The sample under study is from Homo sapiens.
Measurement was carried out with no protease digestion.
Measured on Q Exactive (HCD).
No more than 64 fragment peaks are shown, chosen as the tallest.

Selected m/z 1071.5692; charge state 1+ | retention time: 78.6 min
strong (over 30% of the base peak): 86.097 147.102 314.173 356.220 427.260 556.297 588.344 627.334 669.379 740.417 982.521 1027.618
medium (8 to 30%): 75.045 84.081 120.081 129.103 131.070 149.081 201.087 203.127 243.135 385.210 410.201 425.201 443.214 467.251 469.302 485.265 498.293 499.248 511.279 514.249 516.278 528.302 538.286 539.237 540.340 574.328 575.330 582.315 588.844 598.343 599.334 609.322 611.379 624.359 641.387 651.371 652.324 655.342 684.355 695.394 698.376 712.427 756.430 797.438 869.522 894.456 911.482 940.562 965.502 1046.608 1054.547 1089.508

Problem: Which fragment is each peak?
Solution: 516.278 is y(6), 201.087 is b(2), 314.173 is b(3), 427.260 is b(4), 556.297 is b(5), 669.379 is b(6), 740.417 is b(7), 797.438 is b(8), 911.482 is b(9), 982.521 is b(10), 499.248 is y(6)-NH3, 538.286 is b(5)-H2O, 651.371 is b(6)-H2O, 894.456 is b(9)-NH3, 965.502 is b(10)-NH3, 528.302 is a(5), 641.387 is a(6), 712.427 is a(7), 1054.547 is p-NH3, 243.135 is int(EI), 356.220 is int(EIL), 469.302 is int(ILEL), 86.097 is imm(L/I)

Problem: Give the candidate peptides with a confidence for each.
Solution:
- AEILELAGNAA (near certain)

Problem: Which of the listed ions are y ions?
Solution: y6.